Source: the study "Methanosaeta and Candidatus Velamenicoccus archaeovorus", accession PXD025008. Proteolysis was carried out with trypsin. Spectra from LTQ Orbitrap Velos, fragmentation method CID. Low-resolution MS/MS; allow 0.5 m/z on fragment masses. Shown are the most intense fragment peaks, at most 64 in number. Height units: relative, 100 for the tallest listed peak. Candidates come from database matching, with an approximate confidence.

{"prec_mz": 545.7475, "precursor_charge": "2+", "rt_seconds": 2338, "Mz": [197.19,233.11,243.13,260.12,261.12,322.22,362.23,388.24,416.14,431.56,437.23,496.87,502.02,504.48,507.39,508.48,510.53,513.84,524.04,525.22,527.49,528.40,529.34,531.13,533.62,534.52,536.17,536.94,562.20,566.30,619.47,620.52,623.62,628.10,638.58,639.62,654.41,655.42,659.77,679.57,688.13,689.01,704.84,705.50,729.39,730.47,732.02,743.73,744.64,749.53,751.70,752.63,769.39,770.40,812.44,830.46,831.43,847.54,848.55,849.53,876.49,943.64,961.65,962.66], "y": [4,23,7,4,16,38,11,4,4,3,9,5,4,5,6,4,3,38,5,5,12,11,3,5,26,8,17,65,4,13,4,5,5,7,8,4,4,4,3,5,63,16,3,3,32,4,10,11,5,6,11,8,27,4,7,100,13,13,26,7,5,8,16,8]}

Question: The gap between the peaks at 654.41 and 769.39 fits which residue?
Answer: The gap equals 114.98 and corresponds to aspartate (D), which has a residue mass of 115.03.

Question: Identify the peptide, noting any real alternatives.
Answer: M[Oxidation]ITYEDFR
Posterior probability: 99%
Competing matches: nothing close

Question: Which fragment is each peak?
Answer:
| m/z | ion |
|---|---|
| 233.11 | a2+ |
| 243.13 | b2-H2O+ |
| 261.12 | b2+ |
| 322.22 | y2+ |
| 362.23 | b3+ |
| 437.23 | y3+ |
| 525.22 | b4+ |
| 536.94 | p-H2O++ |
| 566.30 | y4+ |
| 654.41 | b5+ |
| 729.39 | y5+ |
| 730.47 | y5+ iso1 |
| 769.39 | b6+ |
| 770.40 | b6+ iso1 |
| 812.44 | y6-H2O+ |
| 830.46 | y6+ |
| 831.43 | y6+ iso1 |
| 943.64 | y7+ |

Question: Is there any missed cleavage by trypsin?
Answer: None were missed.

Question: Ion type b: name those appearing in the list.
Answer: b2, b3, b4, b5 and b6.

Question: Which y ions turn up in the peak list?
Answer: y2, y3, y4, y5, y6 and y7.